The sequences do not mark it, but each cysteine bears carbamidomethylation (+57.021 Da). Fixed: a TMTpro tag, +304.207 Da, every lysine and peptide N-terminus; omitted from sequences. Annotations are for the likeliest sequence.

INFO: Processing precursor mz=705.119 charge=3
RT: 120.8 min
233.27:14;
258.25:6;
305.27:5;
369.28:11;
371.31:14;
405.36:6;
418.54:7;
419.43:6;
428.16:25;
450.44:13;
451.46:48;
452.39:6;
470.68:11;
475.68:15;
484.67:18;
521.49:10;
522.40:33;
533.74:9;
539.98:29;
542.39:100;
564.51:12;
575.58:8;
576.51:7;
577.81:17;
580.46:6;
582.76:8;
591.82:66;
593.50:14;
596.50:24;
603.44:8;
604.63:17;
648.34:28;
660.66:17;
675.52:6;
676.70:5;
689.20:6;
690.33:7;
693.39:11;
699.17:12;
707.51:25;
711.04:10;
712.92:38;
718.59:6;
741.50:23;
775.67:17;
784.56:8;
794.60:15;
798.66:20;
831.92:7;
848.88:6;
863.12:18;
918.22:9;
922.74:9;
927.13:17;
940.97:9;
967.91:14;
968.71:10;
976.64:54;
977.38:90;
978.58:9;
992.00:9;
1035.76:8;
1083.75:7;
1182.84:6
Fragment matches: 451.46 y1 +K, 564.51 y2 +L, 693.39 y3 +E, 794.60 y4 +T, 922.74 y5 +Q, 1035.76 y6 +L, 582.76 y7²⁺ +E, 689.20 y9²⁺ +VL, 369.28 b1²⁺ +K, 475.68 b3²⁺ +VL, 539.98 b4²⁺ +E, 596.50 b5²⁺ +L, 660.66 b6²⁺ +Q, 711.04 b7²⁺ +T, 775.67 b8²⁺ +E, 831.92 b9²⁺ +L, 675.52 y3-H2O, 699.17 parent-H2O³⁺, 452.39 y1 isotope
Peptide call: KVLELQTELK
Estimated confidence: very strong, 99%
Also possible: none
Mods: only the fixed ones; Formula: C78[13C]21H172N16[15N]6O26; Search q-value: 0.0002; Protein: Protein bicaudal D homolog 2 (BICD2, Q8TD16); Residues: 117-126; Species: Homo sapiens; Measured neutral mass: 2112.335 Da

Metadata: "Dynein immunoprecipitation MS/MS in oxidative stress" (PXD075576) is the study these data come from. Species sampled: Homo sapiens. Protease: trypsin. Tandem mass spectra were obtained on Orbitrap Eclipse by means of HCD fragmentation. The fragment scans are low resolution (about ±0.5 m/z).